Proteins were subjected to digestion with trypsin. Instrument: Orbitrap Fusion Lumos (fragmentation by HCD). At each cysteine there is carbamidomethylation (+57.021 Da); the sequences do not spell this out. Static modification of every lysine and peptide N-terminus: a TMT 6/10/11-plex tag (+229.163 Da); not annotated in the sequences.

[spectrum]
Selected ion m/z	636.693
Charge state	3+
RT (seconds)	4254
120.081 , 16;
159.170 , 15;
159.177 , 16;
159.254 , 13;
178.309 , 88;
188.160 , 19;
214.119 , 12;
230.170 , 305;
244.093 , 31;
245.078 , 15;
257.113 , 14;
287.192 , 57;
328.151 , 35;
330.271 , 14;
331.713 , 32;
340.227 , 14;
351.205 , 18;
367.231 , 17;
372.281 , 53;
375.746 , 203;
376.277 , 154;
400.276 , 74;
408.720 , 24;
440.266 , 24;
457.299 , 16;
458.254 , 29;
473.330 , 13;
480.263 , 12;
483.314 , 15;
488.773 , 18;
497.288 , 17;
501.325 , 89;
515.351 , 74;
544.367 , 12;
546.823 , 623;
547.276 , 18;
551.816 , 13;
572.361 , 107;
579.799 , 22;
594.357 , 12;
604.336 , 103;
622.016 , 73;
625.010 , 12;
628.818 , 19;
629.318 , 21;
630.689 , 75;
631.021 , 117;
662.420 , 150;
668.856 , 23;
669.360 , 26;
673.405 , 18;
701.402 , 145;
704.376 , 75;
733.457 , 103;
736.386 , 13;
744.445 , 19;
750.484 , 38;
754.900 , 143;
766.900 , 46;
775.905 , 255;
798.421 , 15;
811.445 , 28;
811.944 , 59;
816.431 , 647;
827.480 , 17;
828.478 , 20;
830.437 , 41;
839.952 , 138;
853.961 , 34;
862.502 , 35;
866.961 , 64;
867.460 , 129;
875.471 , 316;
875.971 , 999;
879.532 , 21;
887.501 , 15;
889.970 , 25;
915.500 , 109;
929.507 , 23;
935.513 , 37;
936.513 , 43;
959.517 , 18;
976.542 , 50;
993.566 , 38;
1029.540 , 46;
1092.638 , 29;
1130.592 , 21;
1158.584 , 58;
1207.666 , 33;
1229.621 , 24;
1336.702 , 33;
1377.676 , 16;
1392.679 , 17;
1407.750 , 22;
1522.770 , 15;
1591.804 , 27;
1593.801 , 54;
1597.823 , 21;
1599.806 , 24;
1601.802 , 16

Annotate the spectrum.
376.277 is y1 | 340.227 is y3(2+) | 750.484 is y4 | 375.746 is y4(2+) | 879.532 is y5 | 440.266 is y5(2+) | 993.566 is y6 | 497.288 is y6(2+) | 1092.638 is y7 | 546.823 is y7(2+) | 1207.666 is y8 | 604.336 is y8(2+) | 1336.702 is y9 | 668.856 is y9(2+) | 1407.750 is y10 | 704.376 is y10(2+) | 754.900 is y11(2+) | 811.445 is y12(2+) | 287.192 is b1 | 400.276 is b2 | 501.325 is b3 | 572.361 is b4 | 701.402 is b5 | 816.431 is b6 | 915.500 is b7 | 1029.540 is b8 | 1158.584 is b9 | 1229.621 is b10 | 766.900 is b12(2+) | 515.351 is y2-NH3 | 662.420 is y3-NH3 | 331.713 is y3-NH3(2+) | 733.457 is y4-NH3 | 367.231 is y4-NH3(2+) | 862.502 is y5-NH3 | 976.542 is y6-NH3 | 488.773 is y6-NH3(2+) | 483.314 is b3-H2O | 798.421 is b6-H2O | 372.281 is a2 | 473.330 is a3 | 544.367 is a4 | 673.405 is a5 | 887.501 is a7 | 1130.592 is a9 | 630.689 is precursor-H2O(3+) | 631.021 is precursor-NH3(3+) | 214.119 is VN internal | 244.093 is NE internal | 245.078 is ED internal | 120.081 is imm F | 230.170 is tag ion | 669.360 is y9(2+) isotope

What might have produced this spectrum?
1. GLTAEDVNEAFRK (very high, 99%)

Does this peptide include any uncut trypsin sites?
Yes, 1: after R12.

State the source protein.
Glyceraldehyde-3-phosphate dehydrogenase GAPB, chloroplastic (GAPB, P25857), residues 335 to 347; the same sequence is also encoded elsewhere (other genes: 2).